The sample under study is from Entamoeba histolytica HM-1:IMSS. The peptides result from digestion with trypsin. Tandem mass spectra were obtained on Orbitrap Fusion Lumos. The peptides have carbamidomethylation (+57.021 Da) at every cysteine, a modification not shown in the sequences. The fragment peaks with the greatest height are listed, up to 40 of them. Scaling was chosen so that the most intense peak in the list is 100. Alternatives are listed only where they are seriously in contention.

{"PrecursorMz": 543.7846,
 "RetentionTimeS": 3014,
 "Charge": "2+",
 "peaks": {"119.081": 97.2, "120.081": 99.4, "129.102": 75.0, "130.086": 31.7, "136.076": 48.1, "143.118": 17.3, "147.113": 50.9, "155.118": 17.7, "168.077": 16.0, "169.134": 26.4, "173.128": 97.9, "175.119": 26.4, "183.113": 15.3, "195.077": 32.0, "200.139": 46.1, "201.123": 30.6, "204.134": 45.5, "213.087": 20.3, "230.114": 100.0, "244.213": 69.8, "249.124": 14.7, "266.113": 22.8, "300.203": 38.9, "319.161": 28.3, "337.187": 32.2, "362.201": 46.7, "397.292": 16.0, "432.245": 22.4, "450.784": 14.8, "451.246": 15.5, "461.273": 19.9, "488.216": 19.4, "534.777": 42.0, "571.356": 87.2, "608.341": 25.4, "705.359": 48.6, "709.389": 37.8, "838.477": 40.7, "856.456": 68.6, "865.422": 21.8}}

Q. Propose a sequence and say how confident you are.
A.
  QGPVCILDGK - 99%

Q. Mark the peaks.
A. y1-H2O (129.102), y1-NH3 (130.086), y1 (147.113), b2-H2O (168.077), y2 (204.134), b3-NH3 (266.113), y3 (319.161), y4 (432.245), y8^2 (451.246), precursor-H2O^2 (534.777), y6 (705.359), b8-H2O (865.422)
Apparently also in the isolation window: TQFTFVSQK (2+), giving b2 (230.114), y3 (362.201), y4 (461.273), y5 (608.341), y6 (709.389), y7 (856.456)